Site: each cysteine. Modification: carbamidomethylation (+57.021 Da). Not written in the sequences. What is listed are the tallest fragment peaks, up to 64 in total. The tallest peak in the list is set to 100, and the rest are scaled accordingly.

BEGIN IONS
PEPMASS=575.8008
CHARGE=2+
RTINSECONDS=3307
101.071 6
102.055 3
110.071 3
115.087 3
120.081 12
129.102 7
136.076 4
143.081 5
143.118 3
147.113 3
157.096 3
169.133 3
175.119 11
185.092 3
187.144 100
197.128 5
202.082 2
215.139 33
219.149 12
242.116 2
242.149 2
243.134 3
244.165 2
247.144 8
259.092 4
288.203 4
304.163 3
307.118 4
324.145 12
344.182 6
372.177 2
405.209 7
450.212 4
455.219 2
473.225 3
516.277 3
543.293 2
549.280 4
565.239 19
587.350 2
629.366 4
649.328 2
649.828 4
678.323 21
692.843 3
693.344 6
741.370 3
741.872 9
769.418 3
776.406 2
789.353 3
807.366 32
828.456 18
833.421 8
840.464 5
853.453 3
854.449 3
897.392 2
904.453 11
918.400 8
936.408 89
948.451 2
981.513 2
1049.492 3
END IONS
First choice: VFAGM[Oxidation]IASNPK, 90%
Calculated mass: 1149.5852 Da | Precursor error: +1.6 ppm | Explained intensity: 13% | Precursor neutral mass: 1149.587 Da | Order not fixed by the main ion series: V1-F2, A7-N9
Labelled peaks:
120.081	Imm-F
129.102	y1-H2O
147.113	y1
219.149	a2
244.165	y2
247.144	b2
516.277	y5
629.366	y6
769.418	y8-CH4SO
776.406	y7
833.421	y8
904.453	y9
Probable co-eluting peptide: TLEELCTER [z=2] - y1 175.119, b2 215.139, y2 304.163, b3 344.182, y3 405.209, b4 473.225, y4 565.239, y5 678.323, y6 807.366, y7 936.408, y8 1049.492

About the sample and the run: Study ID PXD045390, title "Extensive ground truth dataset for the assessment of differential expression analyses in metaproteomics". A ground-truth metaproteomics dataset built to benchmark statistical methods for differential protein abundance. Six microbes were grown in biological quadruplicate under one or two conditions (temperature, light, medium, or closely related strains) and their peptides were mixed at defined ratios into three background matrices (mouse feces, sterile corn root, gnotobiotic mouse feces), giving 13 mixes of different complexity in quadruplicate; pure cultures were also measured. Proteolytic enzyme: trypsin. Fragmentation was carried out by HCD, with Orbitrap Exploris 480 as the instrument.